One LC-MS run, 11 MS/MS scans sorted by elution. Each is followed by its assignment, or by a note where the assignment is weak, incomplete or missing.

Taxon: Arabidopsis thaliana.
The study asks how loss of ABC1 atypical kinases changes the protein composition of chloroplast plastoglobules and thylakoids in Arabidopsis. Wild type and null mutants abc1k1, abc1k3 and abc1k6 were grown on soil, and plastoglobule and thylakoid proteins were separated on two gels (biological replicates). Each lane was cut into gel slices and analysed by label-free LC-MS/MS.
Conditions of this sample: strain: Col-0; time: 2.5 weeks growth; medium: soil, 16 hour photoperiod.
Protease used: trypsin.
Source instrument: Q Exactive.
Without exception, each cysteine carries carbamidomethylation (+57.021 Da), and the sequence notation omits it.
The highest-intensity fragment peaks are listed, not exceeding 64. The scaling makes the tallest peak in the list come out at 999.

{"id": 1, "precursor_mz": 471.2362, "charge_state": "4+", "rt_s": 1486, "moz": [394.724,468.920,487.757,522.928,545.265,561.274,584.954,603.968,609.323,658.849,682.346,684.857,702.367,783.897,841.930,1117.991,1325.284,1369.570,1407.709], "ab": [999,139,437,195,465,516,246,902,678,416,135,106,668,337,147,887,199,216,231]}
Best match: AGADYSVKDADGRTAIDR at M+1 - secure
Modified residues: none; Calculated mass: 1879.9024 Da; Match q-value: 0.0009; Protein: Protein LHCP TRANSLOCATION DEFECT (LTD, Q8VY88); Residues the ladder does not order: A10-D11, G12-R18
Interpreted peaks: 394.724 y(7)^2; 487.757 y(9)^2; 522.928 y(14)^3; 545.265 y(10)^2; 561.274 y(15)^3; 584.954 y(16)^3; 603.968 y(17)^3; 609.323 y(11)^2; 658.849 y(12)^2; 702.367 y(13)^2; 783.897 y(14)^2

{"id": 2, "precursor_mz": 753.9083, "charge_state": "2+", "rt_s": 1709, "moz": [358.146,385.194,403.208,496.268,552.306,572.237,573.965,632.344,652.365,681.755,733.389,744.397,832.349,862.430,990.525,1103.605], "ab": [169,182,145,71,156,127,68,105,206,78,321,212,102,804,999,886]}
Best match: AMTVLKETSEQLR at M+1 - secure
Modified residues: none; Calculated mass: 1504.7919 Da; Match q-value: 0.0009; Residues the ladder does not order: A1-M2, T3-V4, S9-R13
Interpreted peaks: 385.194 b(4)-18; 403.208 b(4); 552.306 y(9)^2; 632.344 y(5); 652.365 y(11)^2; 733.389 y(6); 744.397 precursor-18^2; 862.430 y(7); 990.525 y(8); 1103.605 y(9)

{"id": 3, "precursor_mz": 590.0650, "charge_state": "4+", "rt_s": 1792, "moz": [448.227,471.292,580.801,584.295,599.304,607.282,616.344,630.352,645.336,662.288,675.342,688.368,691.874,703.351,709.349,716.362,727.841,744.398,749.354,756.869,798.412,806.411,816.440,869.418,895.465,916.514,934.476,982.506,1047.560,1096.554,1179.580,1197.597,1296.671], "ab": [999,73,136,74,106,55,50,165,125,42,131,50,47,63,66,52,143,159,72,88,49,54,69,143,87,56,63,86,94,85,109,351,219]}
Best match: ASYLRYDLNTIISSKP(ox)KDEK - outside chance
Interpreted peaks: 599.304 b(10)^2; 688.368 y(12)^2; 869.418 b(7); 934.476 y(8); 982.506 b(8); 1047.560 y(9); 1096.554 b(9); 1179.580 b(10)-18; 1197.597 b(10)

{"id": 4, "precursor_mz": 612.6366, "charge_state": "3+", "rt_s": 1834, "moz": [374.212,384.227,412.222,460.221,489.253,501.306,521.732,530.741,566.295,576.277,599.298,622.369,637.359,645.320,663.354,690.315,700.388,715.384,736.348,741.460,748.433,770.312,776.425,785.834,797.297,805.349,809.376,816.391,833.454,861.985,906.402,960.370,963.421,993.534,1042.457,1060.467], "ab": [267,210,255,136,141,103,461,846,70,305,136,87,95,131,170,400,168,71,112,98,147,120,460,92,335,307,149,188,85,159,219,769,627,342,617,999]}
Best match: GPPLPSGGLPGTDNSDQAR - secure
Modified residues: none; Calculated mass: 1834.8810 Da; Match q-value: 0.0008; Residues the ladder does not order: G1-L4, P5-G8, Q17-R19
Interpreted peaks: 374.212 y(3); 412.222 internal PSGGL; 489.253 y(4); 521.732 y(10)-18^2; 530.741 y(10)^2; 576.277 y(5); 663.354 b(8); 690.315 y(6); 736.348 y(15)^2; 776.425 b(9); 805.349 y(7); 906.402 y(8); 963.421 y(9); 1042.457 y(10)-18; 1060.467 y(10)

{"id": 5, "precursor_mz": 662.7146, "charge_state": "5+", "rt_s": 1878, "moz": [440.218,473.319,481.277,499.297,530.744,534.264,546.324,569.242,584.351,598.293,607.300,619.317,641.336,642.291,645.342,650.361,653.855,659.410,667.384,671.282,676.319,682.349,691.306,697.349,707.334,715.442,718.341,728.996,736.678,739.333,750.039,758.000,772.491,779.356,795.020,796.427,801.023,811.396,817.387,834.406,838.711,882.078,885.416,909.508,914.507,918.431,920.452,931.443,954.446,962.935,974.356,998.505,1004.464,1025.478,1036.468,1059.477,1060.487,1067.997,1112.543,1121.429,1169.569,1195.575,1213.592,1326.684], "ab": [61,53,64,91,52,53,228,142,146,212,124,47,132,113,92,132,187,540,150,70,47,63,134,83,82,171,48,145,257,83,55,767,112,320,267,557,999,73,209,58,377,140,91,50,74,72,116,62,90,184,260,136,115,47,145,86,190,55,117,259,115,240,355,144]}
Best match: VKPSSPAELESLM(ox)GPKEYTKFCE(me)EEDAAH - outside chance; alternatively VKPSSPAELESLM(ox)GPKEYTKFCEE(me)EDAAH - outside chance; alternatively VKPSSPAELESLM(ox)GPKEYTKFCEEE(me)DAAH - outside chance; alternatively VKPSSPAELESLM(ox)GPKEYTKFCEEED(me)AAH - outside chance
Interpreted peaks (first sequence): 440.218 internal PSSPA; 481.277 b(5)-18; 499.297 b(5); 619.317 internal PKEYT; 642.291 y(16)^3; 650.361 b(7)-17; 667.384 b(7); 671.282 y(6); 691.306 y(17)^3; 728.996 y(18)^3; 758.000 y(19)^3; 796.427 b(8); 801.023 y(20)^3; 838.711 y(21)^3; 909.508 b(9); 962.935 y(16)^2; 974.356 y(8); 1036.468 y(17)^2; 1121.429 y(9)

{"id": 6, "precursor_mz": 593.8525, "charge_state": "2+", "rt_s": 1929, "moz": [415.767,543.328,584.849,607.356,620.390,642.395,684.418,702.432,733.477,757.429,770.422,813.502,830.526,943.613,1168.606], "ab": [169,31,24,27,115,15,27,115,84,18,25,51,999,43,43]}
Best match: ENIPLFGIRK - probable
Modified residues: none; Calculated mass: 1185.6870 Da; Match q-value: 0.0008; Residues the ladder does not order: E1-N2, F6-K10
Interpreted peaks: 415.767 y(7)^2; 584.849 precursor-18^2; 620.390 y(5); 684.418 internal PLFGIR; 733.477 y(6); 813.502 y(7)-17; 830.526 y(7); 943.613 y(8)

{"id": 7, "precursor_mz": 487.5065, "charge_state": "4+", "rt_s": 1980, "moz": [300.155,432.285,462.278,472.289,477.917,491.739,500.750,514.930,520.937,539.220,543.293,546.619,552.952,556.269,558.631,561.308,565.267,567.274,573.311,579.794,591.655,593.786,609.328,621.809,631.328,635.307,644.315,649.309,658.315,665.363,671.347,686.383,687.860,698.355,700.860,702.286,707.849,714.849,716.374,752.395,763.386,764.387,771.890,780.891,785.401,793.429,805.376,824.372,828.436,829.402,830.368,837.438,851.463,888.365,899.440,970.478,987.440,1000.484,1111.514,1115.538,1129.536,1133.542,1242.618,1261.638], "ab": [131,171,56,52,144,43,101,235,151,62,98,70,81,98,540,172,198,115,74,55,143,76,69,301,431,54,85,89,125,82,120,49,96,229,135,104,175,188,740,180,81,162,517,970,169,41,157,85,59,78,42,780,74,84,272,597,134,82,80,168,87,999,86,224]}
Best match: SSVLEGLKYANSHEWVK - secure
Modified residues: none; Calculated mass: 1945.9898 Da; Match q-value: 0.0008; Residues the ladder does not order: E14-K17
Interpreted peaks: 300.155 internal LEG; 477.917 y(12)^3; 520.937 y(13)^3; 543.293 y(4)-18; 558.631 y(14)^3; 561.308 y(4); 567.274 y(9)^2; 591.655 y(15)^3; 631.328 y(10)^2; 686.383 b(7); 687.860 y(11)^2; 698.355 y(5); 707.849 y(12)-17^2; 716.374 y(12)^2; 771.890 y(13)-18^2; 780.891 y(13)^2; 785.401 y(6); 828.436 y(14)-18^2; 837.438 y(14)^2; 899.440 y(7); 970.478 y(8); 1115.538 y(9)-18; 1133.542 y(9); 1261.638 y(10)

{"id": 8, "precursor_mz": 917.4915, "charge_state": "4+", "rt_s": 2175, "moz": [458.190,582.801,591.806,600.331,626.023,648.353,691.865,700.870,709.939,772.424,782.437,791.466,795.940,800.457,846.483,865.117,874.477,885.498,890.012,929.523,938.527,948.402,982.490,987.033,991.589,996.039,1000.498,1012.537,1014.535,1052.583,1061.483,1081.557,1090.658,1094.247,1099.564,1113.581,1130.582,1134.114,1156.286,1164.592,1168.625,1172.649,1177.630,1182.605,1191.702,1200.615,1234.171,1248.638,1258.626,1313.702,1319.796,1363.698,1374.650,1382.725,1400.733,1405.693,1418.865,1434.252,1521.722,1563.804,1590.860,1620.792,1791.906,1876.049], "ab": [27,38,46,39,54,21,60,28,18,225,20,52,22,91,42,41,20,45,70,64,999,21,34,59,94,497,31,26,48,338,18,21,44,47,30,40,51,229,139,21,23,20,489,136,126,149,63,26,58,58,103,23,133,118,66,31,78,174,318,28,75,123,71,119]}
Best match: no confident match

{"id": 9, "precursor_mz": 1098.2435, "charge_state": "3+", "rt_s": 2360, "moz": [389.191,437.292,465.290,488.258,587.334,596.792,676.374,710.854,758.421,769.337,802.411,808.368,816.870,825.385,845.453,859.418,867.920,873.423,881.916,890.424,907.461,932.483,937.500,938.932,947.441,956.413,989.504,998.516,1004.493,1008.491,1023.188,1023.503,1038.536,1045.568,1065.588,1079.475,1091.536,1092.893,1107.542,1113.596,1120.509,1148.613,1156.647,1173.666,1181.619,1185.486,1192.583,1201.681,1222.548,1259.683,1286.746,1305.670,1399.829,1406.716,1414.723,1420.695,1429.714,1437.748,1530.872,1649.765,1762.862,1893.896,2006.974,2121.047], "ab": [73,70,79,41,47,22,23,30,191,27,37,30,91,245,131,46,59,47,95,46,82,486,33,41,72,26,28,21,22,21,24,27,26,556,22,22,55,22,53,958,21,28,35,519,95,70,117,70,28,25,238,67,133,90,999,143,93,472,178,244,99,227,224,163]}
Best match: IITHPNFNGN(-nh3)TLDNDIMLIKLSSPATLNSR - uncertain; alternatively IITHPNFN(-nh3)GNTLDNDIMLIKLSSPATLNSR - outside chance
Interpreted peaks (first sequence): 437.292 a(4); 465.290 b(4); 587.334 y(11)^2; 596.792 b(11)^2; 676.374 b(6); 710.854 b(13)^2; 758.421 y(7); 816.870 b(15)-17^2; 825.385 b(15)^2; 845.453 y(8); 873.423 b(16)-17^2; 881.916 b(16)^2; 932.483 y(9); 937.500 b(8); 938.932 b(17)-17^2; 947.441 b(17)^2; 1045.568 y(10); 1091.536 b(10); 1156.647 y(11)-17; 1173.666 y(11); 1192.583 b(11); 1286.746 y(12); 1305.670 b(12); 1399.829 y(13); 1414.723 y(26)^2; 1420.695 b(13); 1530.872 y(14); 1649.765 b(15); 1762.862 b(16); 1893.896 b(17); 2006.974 b(18)

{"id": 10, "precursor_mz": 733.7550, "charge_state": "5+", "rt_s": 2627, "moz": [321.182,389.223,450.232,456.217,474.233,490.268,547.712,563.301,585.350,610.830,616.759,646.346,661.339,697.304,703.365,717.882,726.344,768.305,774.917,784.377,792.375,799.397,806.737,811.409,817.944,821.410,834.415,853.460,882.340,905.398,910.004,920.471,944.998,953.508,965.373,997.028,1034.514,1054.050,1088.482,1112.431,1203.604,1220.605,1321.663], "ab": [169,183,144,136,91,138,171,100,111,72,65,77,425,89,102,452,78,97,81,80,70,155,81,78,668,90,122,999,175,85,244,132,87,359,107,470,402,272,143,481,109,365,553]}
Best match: LSTSPEENTEVEAFNSSLASLITSVNKNDIESSK with an aluminium ion in place of three protons (+23.958 Da); the site is not settled - probable
Interpreted peaks: 321.182 y(3); 563.301 y(5); 661.339 y(12)^2; 717.882 y(13)^2; 768.305 b(7); 792.375 y(7); 817.944 y(15)^2; 853.460 y(16)^2; 882.340 b(8); 910.004 y(17)^2; 920.471 y(8); 944.998 y(18)-17^2; 953.508 y(18)^2; 965.373 b(9)-18; 997.028 y(19)^2; 1034.514 y(9); 1054.050 y(20)^2; 1112.431 b(10); 1203.604 y(11)-17; 1220.605 y(11); 1321.663 y(12)

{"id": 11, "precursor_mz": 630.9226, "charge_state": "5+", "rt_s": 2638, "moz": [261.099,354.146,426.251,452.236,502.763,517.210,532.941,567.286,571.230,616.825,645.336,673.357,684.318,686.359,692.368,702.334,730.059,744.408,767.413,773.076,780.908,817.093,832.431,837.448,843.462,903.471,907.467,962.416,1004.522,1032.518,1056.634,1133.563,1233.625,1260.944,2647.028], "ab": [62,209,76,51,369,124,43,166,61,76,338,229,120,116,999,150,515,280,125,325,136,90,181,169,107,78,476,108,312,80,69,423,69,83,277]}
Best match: TDITEAAMELGSEKLSQLVTEAYKDAHAK at M+1 - probable
Modified residues: none; Calculated mass: 3148.5598 Da; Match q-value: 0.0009; Protein: Nucleoid-associated protein At2g24020, chloroplastic (STIC2, O82230); Residues the ladder does not order: T1-A7, G11-K14, S16-Q17, Y23-D25, A26-K29
Interpreted peaks: 426.251 y(4); 452.236 y(8)^2; 567.286 y(10)^2; 616.825 y(11)^2; 673.357 y(12)^2; 684.318 b(7)-18; 692.368 y(19)^3; 702.334 b(7); 730.059 y(20)^3; 773.076 y(21)^3; 780.908 y(14)^2; 832.431 y(7); 837.448 y(15)^2; 903.471 y(8); 962.416 b(9); 1032.518 y(9); 1133.563 y(10)